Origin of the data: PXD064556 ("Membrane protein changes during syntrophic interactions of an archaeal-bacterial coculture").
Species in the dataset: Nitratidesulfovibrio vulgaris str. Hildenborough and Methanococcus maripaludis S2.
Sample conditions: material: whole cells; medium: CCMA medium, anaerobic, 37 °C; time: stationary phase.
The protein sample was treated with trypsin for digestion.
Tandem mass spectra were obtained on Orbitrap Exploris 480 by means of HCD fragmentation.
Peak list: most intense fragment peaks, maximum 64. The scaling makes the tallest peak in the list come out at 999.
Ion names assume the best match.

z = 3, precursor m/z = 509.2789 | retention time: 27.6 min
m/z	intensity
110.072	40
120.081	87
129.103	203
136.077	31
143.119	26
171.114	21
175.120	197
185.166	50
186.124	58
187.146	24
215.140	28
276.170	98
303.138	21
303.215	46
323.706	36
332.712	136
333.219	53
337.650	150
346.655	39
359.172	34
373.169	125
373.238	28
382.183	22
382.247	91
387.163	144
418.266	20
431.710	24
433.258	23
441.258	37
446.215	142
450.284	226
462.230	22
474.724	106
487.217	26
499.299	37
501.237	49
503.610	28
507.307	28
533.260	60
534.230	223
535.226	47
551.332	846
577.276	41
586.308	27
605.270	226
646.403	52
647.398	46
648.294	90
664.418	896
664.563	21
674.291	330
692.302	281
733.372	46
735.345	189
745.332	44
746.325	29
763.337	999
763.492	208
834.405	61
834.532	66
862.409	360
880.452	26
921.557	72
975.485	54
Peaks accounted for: 120.081 imm F, 143.119 internal AV-CO, 171.114 internal AV, 175.120 y1, 187.146 internal LT-CO, 215.140 internal LT, 276.170 y4(2+), 303.138 b5(2+), 303.215 y2, 323.706 y5-H2O(2+), 332.712 y5(2+), 337.650 b6-H2O(2+), 346.655 b6(2+), 359.172 a3, 373.169 b7-H2O(2+), 373.238 y6-H2O(2+), 382.247 y6(2+), 387.163 b3, 431.710 b8(2+), 433.258 y3-NH3, 450.284 y3, 534.230 b4, 551.332 y4, 577.276 a5, 605.270 b5, 646.403 y5-H2O, 664.418 y5, 674.291 b6-H2O, 692.302 b6, 735.345 a7, 745.332 b7-H2O, 763.337 b7, 763.492 y6, 862.409 b8, 921.557 y8, 975.485 b9
Possible peptides:
1. RDDFASAVLTFKR	99%
Precursor mass error: +6.5 ppm
Share of listed intensity explained: 81%
Cleavages seen: 10 of 12
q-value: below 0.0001
Species: Nitratidesulfovibrio vulgaris
Measured neutral mass: 1524.815 Da
Residues whose order the peaks leave open: R1-D3